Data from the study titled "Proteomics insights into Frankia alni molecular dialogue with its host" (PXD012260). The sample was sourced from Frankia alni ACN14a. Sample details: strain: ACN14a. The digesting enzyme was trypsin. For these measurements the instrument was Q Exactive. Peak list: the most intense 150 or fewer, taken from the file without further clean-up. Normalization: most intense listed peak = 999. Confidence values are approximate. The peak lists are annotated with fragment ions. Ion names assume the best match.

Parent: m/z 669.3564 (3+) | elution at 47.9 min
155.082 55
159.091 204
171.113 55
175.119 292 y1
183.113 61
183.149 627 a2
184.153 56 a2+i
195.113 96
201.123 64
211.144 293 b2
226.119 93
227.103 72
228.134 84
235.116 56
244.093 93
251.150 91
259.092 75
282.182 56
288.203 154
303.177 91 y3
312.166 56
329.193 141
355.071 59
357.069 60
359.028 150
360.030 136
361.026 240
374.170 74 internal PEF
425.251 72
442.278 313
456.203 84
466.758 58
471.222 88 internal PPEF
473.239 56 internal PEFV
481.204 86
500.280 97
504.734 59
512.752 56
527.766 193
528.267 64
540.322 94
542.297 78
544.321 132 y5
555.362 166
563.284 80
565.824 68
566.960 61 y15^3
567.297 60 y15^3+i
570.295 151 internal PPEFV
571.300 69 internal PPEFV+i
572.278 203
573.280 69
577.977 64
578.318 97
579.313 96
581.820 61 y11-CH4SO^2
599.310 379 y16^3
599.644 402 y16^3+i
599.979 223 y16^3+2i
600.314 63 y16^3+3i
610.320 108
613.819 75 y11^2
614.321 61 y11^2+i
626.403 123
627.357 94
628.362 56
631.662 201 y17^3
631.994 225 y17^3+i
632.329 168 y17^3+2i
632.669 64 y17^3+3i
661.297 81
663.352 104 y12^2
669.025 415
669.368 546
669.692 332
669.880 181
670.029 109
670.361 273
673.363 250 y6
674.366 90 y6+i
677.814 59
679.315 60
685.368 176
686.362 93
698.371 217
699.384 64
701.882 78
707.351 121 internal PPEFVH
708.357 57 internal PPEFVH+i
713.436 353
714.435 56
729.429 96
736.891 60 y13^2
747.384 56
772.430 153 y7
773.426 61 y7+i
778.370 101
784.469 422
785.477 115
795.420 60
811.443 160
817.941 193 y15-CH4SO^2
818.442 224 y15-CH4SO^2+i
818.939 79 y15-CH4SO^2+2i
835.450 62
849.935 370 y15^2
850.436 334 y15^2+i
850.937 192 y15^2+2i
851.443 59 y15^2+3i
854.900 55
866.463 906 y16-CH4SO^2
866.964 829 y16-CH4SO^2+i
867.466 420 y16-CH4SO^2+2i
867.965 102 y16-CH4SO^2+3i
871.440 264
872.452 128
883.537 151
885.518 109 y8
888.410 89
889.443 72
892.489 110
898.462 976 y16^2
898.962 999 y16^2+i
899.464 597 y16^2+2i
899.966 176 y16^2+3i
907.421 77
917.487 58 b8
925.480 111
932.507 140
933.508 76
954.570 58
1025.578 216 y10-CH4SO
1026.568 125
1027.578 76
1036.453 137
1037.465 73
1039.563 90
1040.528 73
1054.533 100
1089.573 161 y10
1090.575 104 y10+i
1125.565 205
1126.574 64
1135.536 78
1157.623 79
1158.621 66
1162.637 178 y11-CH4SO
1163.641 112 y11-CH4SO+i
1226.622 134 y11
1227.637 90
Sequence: LPPPEFVHGM[Oxidation]LVEQLGAR
Posterior probability: 99%
Chemical formula: C91H144N24O25S
Mass error: +0.9 ppm
Bond coverage: 13 of 17
From protein: Riboflavin biosynthesis protein (ribF, Q0RDS9)
Position in protein: 101-118
Organism: Frankia alni
Residues the ladder does not order: P4-E5, G9-M10, Q14-L15, G16-A17
Probably mixed in: LRDNAQLNEAVASAIPLGR/3 at m/z 670.04, with 442.278 = y4, 555.362 = y5, 626.403 = y6, 713.436 = y7, 784.469 = y8, 811.443 = b7, 883.537 = y9, 925.480 = b8, 954.570 = y10, 1054.533 = b9, 1125.565 = b10